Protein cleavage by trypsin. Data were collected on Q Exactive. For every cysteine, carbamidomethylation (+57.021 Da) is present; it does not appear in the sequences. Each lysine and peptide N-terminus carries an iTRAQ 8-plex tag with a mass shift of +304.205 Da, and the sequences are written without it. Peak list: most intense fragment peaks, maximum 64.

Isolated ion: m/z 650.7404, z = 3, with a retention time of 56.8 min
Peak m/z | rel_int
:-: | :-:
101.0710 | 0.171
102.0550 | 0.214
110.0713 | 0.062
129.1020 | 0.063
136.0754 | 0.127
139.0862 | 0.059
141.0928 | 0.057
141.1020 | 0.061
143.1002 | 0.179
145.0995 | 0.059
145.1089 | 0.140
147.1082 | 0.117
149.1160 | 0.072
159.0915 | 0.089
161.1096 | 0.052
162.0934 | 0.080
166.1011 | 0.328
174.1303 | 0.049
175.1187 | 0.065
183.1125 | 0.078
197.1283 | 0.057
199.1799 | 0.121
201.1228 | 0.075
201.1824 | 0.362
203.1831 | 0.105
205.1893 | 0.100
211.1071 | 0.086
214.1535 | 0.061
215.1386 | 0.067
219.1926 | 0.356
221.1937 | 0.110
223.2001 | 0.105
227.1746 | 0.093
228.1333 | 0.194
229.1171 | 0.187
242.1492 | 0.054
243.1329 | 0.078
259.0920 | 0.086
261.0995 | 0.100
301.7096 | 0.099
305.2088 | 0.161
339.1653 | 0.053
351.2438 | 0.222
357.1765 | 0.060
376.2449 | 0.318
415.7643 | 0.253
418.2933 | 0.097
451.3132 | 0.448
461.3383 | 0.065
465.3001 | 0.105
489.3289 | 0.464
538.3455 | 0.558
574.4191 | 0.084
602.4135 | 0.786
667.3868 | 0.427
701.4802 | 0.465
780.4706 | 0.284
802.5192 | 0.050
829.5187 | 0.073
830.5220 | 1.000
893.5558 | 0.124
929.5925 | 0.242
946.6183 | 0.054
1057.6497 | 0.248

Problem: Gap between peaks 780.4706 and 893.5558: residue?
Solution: A difference of 113.0852 is observed; it matches leucine or isoleucine (L/I), residue mass 113.0841.

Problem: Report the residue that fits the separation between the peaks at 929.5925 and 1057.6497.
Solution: The difference is 128.0572, which corresponds to glutamine (Q), residue mass 128.0586.

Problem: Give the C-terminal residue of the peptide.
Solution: That is lysine (K).

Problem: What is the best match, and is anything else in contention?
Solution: ALLVEVQLLESK 99%

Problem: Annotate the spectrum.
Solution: b5 830.52 | b3 602.41 | y2 538.35 | b4 701.48 | b2 489.33 | y1 451.31 | y3 667.39 | b1 376.24 | y4 780.47 | b7 1057.65 | b6 929.59 | imm E 102.06 | int VQ 228.13 | int VE 229.12 | imm Q 101.07 | whole tag 305.21 | y5 893.56 | int LL-CO 199.18 | int LL 227.17 | int VE-H2O 211.11 | a3 574.42 | int LE 243.13 | int VE-CO 201.12 | int LE-CO 215.14 | a2 461.34 | int QL-CO 214.15 | int EVQ 357.18 | int QL 242.15 | int EVQ-H2O 339.17

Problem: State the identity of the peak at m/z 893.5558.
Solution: The annotation at m/z 893.5558 is y5, which stands for the last 5 residues (LLESK), charge 1+.

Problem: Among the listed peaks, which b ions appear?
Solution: b1, b2, b3, b4, b5, b6 and b7.

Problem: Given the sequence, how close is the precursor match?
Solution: The expected m/z is 650.7414, making the error -1.5 ppm.

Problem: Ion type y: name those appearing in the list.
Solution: y1, y2, y3, y4 and y5.